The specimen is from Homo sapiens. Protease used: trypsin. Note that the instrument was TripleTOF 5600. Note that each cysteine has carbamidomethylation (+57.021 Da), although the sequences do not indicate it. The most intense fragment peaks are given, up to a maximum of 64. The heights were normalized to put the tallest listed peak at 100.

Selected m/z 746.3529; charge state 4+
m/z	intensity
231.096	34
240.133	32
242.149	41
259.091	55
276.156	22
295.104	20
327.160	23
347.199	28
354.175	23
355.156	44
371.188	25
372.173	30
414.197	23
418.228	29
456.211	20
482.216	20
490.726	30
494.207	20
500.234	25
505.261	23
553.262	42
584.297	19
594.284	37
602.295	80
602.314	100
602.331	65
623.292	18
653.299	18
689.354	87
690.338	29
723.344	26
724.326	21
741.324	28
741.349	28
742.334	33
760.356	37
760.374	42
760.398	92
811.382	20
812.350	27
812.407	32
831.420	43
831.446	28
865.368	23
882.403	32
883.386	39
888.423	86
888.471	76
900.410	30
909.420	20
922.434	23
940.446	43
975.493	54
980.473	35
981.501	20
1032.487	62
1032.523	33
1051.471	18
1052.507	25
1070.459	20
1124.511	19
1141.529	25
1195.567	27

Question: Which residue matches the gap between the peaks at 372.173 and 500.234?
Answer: Subtraction gives 128.061, which matches the residue mass of glutamine (Q) (128.059).

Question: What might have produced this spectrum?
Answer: EELQANGSAPAADKEEPAAAGSGAASPSAAEK (confidence 0.99)

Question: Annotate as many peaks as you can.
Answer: 231.096 is a2, 240.133 is internal APA, 242.149 is internal LQ, 259.091 is b2, 276.156 is y2, 347.199 is y3, 372.173 is b3, 418.228 is y4, 456.211 is internal PSAAE, 482.216 is b4-H2O, 500.234 is b4, 505.261 is y5, 553.262 is b5-H2O, 584.297 is y6-H2O, 602.314 is y6, 689.354 is y7, 724.326 is b7-H2O, 742.334 is b7, 760.374 is y8, 812.350 is b8-NH3, 831.420 is y9, 882.403 is b9-H2O, 883.386 is b9-NH3, 900.410 is b9, 922.434 is y20²⁺, 940.446 is b19²⁺, 975.493 is y11, 1032.487 is y12, 1051.471 is b11-NH3